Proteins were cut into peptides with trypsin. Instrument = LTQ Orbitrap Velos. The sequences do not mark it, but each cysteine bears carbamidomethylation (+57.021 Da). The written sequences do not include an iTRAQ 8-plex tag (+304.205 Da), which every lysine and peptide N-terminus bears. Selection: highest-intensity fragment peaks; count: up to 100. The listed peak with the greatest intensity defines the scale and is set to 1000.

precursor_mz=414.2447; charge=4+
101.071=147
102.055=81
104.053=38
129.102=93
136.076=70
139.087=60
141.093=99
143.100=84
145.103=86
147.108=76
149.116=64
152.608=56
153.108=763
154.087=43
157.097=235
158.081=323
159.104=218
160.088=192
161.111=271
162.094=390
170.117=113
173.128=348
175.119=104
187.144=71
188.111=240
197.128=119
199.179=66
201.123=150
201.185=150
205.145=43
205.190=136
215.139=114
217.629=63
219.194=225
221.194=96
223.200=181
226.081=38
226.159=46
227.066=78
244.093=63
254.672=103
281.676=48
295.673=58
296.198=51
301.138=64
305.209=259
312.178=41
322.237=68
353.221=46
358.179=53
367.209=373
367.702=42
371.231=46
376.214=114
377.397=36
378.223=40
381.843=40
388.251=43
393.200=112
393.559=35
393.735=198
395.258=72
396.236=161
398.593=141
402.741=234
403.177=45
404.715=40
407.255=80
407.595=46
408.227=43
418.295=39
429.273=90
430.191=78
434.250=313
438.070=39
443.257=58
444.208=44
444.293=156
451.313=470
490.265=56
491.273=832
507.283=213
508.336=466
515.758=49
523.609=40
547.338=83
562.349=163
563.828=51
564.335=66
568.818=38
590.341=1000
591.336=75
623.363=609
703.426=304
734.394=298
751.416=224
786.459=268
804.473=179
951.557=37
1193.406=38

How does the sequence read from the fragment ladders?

Taking the precursor at m/z 414.2447 with its charge of 4+, we get a neutral mass of 1652.950 Da.

Reading the y ions from the C-terminus, with water plus a proton (19.018) as the start:
y1 451.313: +432.295 = K(+304.21)
y2 508.336: +57.023 = G
y3 623.363: +115.027 = D
y4 751.416: +128.053 = Q
Difference between MH+ and the last y ion: 902.54 = a stretch that the mass alone does not identify

The b ions, taken from the N-terminus, build up from a proton (1.007):
b1 434.250: +433.243 = E with the terminal +304.21
b2 491.273: +57.023 = G
b3 590.341: +99.068 = V
b4 703.426: +113.085 = L/I
b5 804.473: +101.047 = T

Across the two ladders, b 804.473 to the complement of y 751.416: 99.08 = V

Peptide match EGVITVQDGK; calc. mass 1652.956 Da. The ladders do not distinguish L from I.

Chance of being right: 0.99
Fragment ions:
101.071,imm Q
102.055,imm E
226.159,y1++
254.672,y2++
305.209,tag ion
367.209,y4-H2O++
367.702,y4-NH3++
376.214,y4++
434.250,b1
444.208,internal-TVQD
451.313,y1
491.273,b2
508.336,y2
562.349,a3
590.341,b3
623.363,y3
703.426,b4
734.394,y4-NH3
751.416,y4
786.459,b5-H2O
804.473,b5